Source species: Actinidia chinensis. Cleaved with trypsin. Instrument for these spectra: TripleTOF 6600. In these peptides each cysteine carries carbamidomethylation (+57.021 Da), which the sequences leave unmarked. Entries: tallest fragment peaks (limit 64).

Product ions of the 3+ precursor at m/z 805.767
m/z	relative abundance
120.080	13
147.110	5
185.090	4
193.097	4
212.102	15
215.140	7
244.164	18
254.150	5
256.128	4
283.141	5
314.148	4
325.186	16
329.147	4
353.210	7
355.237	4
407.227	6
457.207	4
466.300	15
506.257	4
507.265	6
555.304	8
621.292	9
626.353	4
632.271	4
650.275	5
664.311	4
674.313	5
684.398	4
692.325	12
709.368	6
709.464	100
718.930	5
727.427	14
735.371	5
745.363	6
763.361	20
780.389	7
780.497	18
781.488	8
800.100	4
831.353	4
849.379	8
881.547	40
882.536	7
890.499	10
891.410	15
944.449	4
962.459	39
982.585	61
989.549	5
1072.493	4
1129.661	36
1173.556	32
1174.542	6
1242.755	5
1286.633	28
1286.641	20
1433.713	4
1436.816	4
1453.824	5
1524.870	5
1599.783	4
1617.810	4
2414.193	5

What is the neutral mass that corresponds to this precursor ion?
Neutral mass: 2414.279 Da; formula: (m/z − 1.00728) × 3.

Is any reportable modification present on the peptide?
None.

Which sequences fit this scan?
ITGYADAAQAPNLFTTAPAIAIPK - very strong, 99%

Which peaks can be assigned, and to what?
147.11: y(1)
244.16: y(2)
709.46: y(7)
355.24: y(7) 2+
780.50: y(8)
881.55: y(9)
982.59: y(10)
1129.66: y(11)
1242.76: y(12)
1453.82: y(14)
727.43: y(14) 2+
1524.87: y(15)
215.14: b(2)
506.26: b(5)
621.29: b(6)
692.33: b(7)
763.36: b(8)
891.41: b(9)
962.46: b(10)
1173.56: b(12)
1286.64: b(13)
1433.71: b(14)
1436.82: y(14)-NH3
254.15: b(3)-H2O
674.31: b(7)-H2O
745.36: b(8)-H2O
944.45: b(10)-H2O
1617.81: b(16)-H2O
735.37: a(8)
800.10: prec-NH3 3+
212.10: int PN
283.14: int APN
325.19: int PNL
329.15: int ADAA
466.30: int PAIAI
120.08: imm(F)

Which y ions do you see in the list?
y1, y2, y7, y8, y9, y10, y11, y12, y14 and y15.

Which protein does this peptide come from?
Acetyl-CoA acetyltransferase (CEY00_Acc19167, A0A2R6QEB7), residues 291 to 314.

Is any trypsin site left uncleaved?
It has none.

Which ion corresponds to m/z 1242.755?
The identity of the m/z 1242.755 peak is y(12): the last 12 residues (LFTTAPAIAIPK), charge 1+.